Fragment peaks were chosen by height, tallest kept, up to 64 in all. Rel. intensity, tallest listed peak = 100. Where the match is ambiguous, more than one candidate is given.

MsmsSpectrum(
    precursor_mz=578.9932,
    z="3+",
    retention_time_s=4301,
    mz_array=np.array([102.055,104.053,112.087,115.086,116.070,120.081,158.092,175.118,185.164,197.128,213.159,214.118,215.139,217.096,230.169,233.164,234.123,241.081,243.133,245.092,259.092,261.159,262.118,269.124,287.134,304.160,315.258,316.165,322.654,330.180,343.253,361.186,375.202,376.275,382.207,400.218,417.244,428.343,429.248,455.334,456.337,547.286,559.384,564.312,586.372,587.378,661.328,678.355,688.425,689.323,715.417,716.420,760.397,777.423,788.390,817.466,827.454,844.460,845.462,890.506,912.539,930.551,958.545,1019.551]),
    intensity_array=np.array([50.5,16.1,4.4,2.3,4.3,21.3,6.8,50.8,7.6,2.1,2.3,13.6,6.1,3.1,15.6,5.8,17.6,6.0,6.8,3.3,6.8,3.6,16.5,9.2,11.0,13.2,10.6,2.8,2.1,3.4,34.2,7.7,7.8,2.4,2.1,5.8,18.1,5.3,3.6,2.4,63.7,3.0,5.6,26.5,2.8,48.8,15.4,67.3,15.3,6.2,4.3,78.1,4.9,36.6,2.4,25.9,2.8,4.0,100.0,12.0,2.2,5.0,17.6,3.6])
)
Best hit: (tmt)-LLMEELVNFIER (confidence 99%)
Mods: a TMT 6/10/11-plex tag on the N-terminus
Elemental formula: C76[13C]4H132N17[15N]O22S
Monoisotopic mass: 1733.9589 Da
Precursor mass error: -0.6 ppm
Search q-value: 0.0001
From protein: Integrator complex subunit 9 (INTS9, Q9NV88)
Position in protein: 135-146
Taxon: Homo sapiens
Stretches of unproven order: none
Ions assigned:
ion	m/z
immonium E	102.055
immonium M	104.053
immonium R-NH3	112.087
immonium F	120.081
y1-NH3	158.092
y1	175.118
internal LV-CO	185.164
internal LV	213.159
internal VN	214.118
internal EL-CO	215.139
intact tag	230.169
internal FI-CO	233.164
internal NF-CO	234.123
internal EE-H2O	241.081
internal EL	243.133
internal EE	259.092
internal FI	261.159
internal NF	262.118
y2-NH3	287.134
y2	304.160
a1	315.258
b1	343.253
internal VNF	361.186
internal NFI	375.202
y3-NH3	400.218
y3	417.244
a2	428.343
b2	456.337
y4-NH3	547.286
a3	559.384
y4	564.312
b3	587.378
y5-NH3	661.328
y5	678.355
a4	688.425
b4	716.420
y6-NH3	760.397
y6	777.423
a5	817.466
b5-H2O	827.454
b5	845.462
y7	890.506
a6	930.551
b6	958.545
y8	1019.551

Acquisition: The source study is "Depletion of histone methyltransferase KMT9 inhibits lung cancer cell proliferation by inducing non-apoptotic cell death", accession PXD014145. The sample originates from Homo sapiens. Sample conditions: strain: A549; material: cells; time: 3 days after transfection; medium: DMEM with 10% fetal calf serum; mixed conditions: siControl and siKMT9alpha knock-down, 4 replicates each. Enzyme used for proteolysis: trypsin. Note that the data were acquired on Q Exactive with HCD fragmentation.